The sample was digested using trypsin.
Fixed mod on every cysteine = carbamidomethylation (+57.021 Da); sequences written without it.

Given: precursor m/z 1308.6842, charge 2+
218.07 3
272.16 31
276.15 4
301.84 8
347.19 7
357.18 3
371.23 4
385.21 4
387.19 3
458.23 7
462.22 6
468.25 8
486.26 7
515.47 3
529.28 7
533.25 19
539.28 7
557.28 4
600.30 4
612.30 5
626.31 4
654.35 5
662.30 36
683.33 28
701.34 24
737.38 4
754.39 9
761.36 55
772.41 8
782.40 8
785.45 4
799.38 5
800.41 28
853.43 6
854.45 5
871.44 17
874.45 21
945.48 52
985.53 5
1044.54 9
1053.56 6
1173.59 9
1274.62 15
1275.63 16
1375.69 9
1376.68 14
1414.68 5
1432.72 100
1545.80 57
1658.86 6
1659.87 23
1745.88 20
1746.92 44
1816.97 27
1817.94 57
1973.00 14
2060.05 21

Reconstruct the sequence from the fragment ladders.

The precursor m/z of 1308.6842 at charge 2+ translates to a neutral mass of 2615.354 Da.

y ions, from the C-terminus, starting at water plus a proton (19.018):
y2 276.15: +257.13 = tentatively A + W, or E + K, or R + T, order unknown
y3 347.19: +71.04 = A
y4 462.22: +115.03 = D
y5 533.25: +71.03 = A
y6 662.30: +129.05 = E
y7 761.36: +99.06 = V
y8 874.45: +113.09 = L/I
y9 945.48: +71.03 = A
y10 1044.54: +99.06 = V
y11 1173.59: +129.05 = E
y13 1375.69: +202.10 = maybe T + T
y14 1432.72: +57.03 = G
y15 1545.80: +113.08 = L/I
Beyond the last y ion, up to the whole peptide (MH+): 1070.56 = an unassigned stretch

b ladder, starting at 1.007 for a proton, read from the N-terminus:
b(n) 272.16: +271.15 = an unassigned stretch
b(n) 371.23: +99.07 = V
b(n) 486.26: +115.03 = D
b(n) 557.28: +71.02 = A
b(n) 701.34: +144.06 = tentatively G + S, order unknown
b(n) 800.41: +99.07 = V
b(n) 871.44: +71.03 = A

Given the precursor mass, the b ion at 871.44 and the y ion at 1545.80 break bonds that are 200.13 apart: tentatively L/I + S, or T + V, order unknown

Result: (271.15 Da)VDA(144.06 Da)VA(200.13 Da)LG(202.10 Da)EVALVEADA(257.13 Da), incomplete where a mass is shown. Any L could be I.

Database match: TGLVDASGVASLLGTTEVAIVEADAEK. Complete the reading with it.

271.15 = TGL (calculated 271.153)
144.06 = SG (calculated 144.053)
200.13 = SL (calculated 200.116)
202.10 = TT (calculated 202.095)
257.13 = EK (calculated 257.138)
Total: 2615.354 Da calculated, 2615.354 Da from the precursor.

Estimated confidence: very strong, 99%
Ions assigned:
1432.72	y14
1545.80	y15
761.36	y7
945.48	y9
662.30	y6
272.16	b3
683.33	b8-H2O
800.41	b9
1816.97	y18
701.34	b8
874.45	y8
2060.05	y21
1745.88	y17
533.25	y5
871.44	b10
1044.54	y10
1375.69	y13
1173.59	y11
782.40	b9-H2O
772.41	a9
468.25	b5-H2O
539.28	b6-H2O
486.26	b5
347.19	y3
1658.86	y16
1053.56	b12-H2O
462.22	y4
853.43	b10-H2O
276.15	y2
371.23	b4
557.28	b6
626.31	b7-H2O